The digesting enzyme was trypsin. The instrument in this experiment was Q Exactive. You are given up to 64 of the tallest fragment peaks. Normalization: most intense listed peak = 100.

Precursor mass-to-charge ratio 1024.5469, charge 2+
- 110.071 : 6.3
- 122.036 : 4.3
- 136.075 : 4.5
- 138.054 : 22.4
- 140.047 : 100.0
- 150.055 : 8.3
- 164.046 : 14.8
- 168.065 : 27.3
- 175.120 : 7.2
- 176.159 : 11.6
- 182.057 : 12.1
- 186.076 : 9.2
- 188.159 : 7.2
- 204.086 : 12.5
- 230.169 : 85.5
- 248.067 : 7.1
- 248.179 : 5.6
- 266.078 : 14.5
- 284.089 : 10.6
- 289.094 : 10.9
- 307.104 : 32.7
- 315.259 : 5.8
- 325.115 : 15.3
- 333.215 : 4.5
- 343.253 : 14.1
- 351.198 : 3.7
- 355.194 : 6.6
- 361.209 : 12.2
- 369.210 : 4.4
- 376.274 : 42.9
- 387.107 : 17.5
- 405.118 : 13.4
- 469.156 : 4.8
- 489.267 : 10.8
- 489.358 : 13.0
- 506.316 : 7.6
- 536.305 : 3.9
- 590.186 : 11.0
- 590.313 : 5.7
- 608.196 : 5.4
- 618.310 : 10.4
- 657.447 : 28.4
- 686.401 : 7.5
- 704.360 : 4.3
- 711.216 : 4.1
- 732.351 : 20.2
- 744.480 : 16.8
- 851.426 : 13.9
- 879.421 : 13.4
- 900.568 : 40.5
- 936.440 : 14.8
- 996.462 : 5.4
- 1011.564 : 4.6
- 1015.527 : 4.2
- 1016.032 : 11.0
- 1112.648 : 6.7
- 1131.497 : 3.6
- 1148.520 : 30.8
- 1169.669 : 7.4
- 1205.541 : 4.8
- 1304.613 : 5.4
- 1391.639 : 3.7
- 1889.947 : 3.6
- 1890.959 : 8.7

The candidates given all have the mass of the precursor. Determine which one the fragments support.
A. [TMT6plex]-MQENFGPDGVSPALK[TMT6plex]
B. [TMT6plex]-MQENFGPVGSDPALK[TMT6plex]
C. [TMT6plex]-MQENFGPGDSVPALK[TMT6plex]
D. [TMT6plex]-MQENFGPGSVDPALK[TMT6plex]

Final answer: A, [TMT6plex]-MQENFGPDGVSPALK[TMT6plex]. Totals of matched b and y ions: 17 for A, 12 for B, 13 for C and 12 for D.

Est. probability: 0.99
Fragment assignments: y1 +K[TMT6plex] = 376.274; y2 +L = 489.358; y4 +PA = 657.447; y5 +S = 744.480; y7 +GV = 900.568; y9 +PD = 1112.648; y10 +G = 1169.669; b1 +[TMT6plex]-M = 361.209; b2 +Q = 489.267; b3 +E = 618.310; b4 +N = 732.351; b5 +F = 879.421; b6 +G = 936.440; b8 +PD = 1148.520; b9 +G = 1205.541; b10 +V = 1304.613; b11 +S = 1391.639; b8-17 = 1131.497; a1 = 333.215; a3 = 590.313; a4 = 704.360; a5 = 851.426; prec-17(2+) = 1016.032; internal-VSPA = 355.194; internal-SPAL = 369.210; tag ion = 230.169